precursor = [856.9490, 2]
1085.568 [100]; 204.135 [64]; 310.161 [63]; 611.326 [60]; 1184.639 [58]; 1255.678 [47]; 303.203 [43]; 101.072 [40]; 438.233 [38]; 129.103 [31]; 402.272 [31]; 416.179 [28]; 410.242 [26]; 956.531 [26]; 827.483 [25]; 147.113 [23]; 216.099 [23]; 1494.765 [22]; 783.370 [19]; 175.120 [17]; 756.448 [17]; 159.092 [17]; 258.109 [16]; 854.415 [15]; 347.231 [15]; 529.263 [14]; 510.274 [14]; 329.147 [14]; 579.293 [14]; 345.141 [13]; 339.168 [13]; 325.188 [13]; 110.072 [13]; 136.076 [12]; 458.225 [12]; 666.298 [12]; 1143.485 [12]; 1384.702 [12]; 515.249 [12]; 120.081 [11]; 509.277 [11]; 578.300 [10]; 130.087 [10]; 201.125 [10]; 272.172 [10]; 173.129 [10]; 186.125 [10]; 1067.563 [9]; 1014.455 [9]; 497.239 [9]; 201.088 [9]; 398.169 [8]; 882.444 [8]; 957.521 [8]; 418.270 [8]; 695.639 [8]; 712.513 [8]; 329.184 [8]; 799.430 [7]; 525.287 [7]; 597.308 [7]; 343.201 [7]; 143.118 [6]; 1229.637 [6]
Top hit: ISQEAVEEAK[+226.0776]VVGK
ID confidence: 0.90
Lower-ranked matches: none
Modifications: biotinylation on K10
Chemical formula: C74H125N19O25S
Calculated monoisotopic mass: 1711.8815 Da
Backbone bonds with an ion: 12 of 13
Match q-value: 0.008
Protein's organism: Trypanosoma brucei
Annotation:
m/z 1085.57: y8
m/z 204.14: y2
m/z 1184.64: y9
m/z 1255.68: y10
m/z 303.20: y3
m/z 101.07: immonium Q
m/z 129.10: y1-H2O
m/z 402.27: y4
m/z 416.18: internal SQEA
m/z 956.53: y7
m/z 827.48: y6
m/z 147.11: y1
m/z 216.10: internal SQ
m/z 1494.77: y12-H2O
m/z 756.45: y5
m/z 258.11: internal QE
m/z 529.26: b5
m/z 329.15: internal QEA
m/z 345.14: internal SQE
m/z 458.23: b4
m/z 130.09: y1-NH3
m/z 201.13: b2
m/z 173.13: a2
m/z 186.13: y2-H2O
m/z 1067.56: y8-H2O
m/z 201.09: internal EA
m/z 329.18: b3
m/z 525.29: internal AK[+226.0776]V

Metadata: The sample is from Trypanosoma brucei. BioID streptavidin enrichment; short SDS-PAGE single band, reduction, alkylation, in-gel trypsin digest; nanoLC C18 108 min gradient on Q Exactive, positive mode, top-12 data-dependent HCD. Experimental condition: material: cells; time: bloodstream form. The digest was prepared with trypsin. Spectrometer: Q Exactive. The software merged each recognised isotope cluster into one peak at charge 1.